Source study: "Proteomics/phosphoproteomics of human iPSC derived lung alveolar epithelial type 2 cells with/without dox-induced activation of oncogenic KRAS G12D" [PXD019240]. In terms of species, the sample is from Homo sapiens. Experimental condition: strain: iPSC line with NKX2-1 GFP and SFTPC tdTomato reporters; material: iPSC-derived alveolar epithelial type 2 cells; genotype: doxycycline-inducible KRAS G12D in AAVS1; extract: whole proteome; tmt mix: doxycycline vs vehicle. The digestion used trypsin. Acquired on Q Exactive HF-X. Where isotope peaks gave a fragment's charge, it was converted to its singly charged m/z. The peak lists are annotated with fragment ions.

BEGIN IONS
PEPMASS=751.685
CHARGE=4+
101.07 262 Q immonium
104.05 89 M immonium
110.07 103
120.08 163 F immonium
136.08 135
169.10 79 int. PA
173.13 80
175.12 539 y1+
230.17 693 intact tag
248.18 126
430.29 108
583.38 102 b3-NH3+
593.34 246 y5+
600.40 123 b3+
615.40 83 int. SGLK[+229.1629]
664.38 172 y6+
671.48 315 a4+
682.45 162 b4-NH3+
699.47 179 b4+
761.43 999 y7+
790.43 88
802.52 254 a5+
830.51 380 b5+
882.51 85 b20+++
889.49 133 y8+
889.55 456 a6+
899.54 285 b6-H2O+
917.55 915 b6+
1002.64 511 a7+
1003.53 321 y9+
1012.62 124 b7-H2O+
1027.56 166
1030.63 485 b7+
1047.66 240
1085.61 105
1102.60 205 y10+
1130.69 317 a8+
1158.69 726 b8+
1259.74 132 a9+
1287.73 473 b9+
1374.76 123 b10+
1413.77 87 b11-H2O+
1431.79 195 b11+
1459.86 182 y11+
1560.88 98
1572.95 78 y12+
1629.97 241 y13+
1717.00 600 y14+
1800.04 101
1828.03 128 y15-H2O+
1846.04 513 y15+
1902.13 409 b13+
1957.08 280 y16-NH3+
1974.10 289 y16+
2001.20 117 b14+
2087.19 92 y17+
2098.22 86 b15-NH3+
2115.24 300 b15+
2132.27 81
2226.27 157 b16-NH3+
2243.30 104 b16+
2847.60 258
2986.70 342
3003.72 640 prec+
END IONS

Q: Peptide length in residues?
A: It contains 23 residues.

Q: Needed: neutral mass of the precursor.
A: The neutral mass is 3002.711 Da, from (m/z − 1.00728) × 4.

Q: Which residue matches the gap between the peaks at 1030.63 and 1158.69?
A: Here the gap is 128.06, a match for glutamine (Q) with its residue mass of 128.06.

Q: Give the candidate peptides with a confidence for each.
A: [+229.1629]-RLTVMSLQESGLK[+229.1629]VNQPASFAIR [99%]

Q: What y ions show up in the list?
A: y1, y5, y6, y7, y8, y9, y10, y11, y12, y13, y14, y15, y16 and y17.

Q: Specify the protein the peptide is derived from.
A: Filamin-B (FLNB, O75369), residues 2289 to 2311.